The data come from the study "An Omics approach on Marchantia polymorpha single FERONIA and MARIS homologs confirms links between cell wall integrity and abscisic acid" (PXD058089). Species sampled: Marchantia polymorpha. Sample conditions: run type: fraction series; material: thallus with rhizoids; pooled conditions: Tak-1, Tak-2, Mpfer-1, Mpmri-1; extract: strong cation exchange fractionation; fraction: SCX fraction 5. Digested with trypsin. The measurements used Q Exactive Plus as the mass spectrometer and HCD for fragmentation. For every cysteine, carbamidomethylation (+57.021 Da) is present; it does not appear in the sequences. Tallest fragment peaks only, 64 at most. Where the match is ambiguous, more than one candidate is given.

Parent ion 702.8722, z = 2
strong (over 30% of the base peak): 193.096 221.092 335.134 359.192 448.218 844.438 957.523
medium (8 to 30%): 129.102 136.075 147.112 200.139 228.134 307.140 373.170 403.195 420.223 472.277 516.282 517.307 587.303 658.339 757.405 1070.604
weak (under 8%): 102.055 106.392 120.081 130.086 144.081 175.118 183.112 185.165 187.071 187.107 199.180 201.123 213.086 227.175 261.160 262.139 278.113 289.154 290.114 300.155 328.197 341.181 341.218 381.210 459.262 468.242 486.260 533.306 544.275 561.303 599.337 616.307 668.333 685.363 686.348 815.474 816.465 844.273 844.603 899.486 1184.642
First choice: GYNLISVADLPDK
Match confidence: high, 99%
Mods: none
Formula: C63H101N15O21
Calculated monoisotopic mass: 1403.7296 Da
Precursor error: +0.1 ppm
From protein: alpha-glucosidase (AXG93_2210s1050, A0A176VXZ3)
Peak identities:
y1-H2O: 129.102
y1-NH3: 130.086
imm(Y): 136.075
y1: 147.112
int. IS-H2O: 183.112
int. AD: 187.071
int. SV: 187.107
a2: 193.096
int. LI-CO: 199.180
int. NL-CO: 200.139
int. IS: 201.123
int. PD: 213.086
b2: 221.092
int. LI: 227.175
int. NL: 228.134
y2: 262.139
int. YN: 278.113
int. ADL: 300.155
a3: 307.140
b3: 335.134
y3-H2O: 341.181
int. NLI: 341.218
y3: 359.192
int. SVAD: 373.170
a4: 420.223
b4: 448.218
y4: 472.277
a5: 533.306
b5-NH3: 544.275
b5: 561.303
y5: 587.303
y6: 658.339
y7: 757.405
y8: 844.438
y9: 957.523
y10: 1070.604
y11: 1184.642